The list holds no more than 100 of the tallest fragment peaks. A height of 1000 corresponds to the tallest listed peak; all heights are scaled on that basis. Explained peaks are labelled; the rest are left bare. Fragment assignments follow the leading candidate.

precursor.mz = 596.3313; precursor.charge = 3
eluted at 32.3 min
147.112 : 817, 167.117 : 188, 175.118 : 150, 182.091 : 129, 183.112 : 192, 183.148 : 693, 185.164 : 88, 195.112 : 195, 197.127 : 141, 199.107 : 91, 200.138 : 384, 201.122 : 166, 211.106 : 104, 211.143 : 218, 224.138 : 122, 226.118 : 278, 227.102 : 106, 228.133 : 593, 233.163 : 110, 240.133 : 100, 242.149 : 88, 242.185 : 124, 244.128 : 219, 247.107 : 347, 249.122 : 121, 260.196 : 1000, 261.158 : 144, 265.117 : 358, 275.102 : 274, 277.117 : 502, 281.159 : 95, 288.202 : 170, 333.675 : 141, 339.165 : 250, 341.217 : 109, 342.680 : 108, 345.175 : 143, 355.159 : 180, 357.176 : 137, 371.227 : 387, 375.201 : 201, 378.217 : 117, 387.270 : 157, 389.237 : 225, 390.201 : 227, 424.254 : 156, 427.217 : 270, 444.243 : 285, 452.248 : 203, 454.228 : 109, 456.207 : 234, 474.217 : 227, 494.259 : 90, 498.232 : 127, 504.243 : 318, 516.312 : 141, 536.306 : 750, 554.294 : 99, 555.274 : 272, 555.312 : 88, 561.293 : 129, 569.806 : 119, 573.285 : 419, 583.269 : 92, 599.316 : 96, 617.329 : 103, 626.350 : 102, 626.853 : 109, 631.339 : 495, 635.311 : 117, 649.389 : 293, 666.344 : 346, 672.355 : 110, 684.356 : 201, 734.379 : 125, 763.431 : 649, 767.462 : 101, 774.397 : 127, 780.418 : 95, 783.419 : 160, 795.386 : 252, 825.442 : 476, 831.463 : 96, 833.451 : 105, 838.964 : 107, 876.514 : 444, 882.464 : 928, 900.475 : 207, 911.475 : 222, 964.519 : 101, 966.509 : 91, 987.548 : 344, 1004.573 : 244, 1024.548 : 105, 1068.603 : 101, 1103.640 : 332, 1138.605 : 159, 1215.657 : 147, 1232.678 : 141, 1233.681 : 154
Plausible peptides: no reliable match
Measured neutral mass: 1785.972 Da

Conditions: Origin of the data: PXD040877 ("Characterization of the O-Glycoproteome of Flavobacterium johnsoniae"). The biological source of the sample is Flavobacterium johnsoniae UW101. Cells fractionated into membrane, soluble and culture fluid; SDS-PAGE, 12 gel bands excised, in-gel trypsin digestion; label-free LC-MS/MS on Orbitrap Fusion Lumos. Conditions of this sample: strain: UW101; material: soluble fraction; extract: SDS-PAGE gel bands, trypsin digest. The digest was prepared with trypsin. Instrument: Orbitrap Fusion Lumos.